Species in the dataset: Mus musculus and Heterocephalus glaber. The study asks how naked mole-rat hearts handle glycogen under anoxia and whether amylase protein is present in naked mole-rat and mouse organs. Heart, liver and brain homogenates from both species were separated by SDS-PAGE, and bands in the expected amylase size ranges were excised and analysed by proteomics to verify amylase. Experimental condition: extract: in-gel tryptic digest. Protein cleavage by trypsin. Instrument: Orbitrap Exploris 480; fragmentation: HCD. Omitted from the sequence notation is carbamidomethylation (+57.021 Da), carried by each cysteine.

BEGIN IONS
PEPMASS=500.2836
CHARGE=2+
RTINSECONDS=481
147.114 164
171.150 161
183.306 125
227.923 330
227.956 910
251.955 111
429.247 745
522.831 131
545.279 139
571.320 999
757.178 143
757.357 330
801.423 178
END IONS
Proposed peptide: VVTRDPGQK (fairly confident)
Precursor error: +1.8 ppm
Intensity explained: 50%
Protein: NmrA-like family domain-containing protein 1 (Nmral1, G5C0J5)
Protein positions: 34-42
Species: Heterocephalus glaber
Measured neutral mass: 998.553 Da
Identified fragments: 571.320 = b5, 429.247 = y4, 801.423 = y7, 147.114 = y1, 171.150 = a2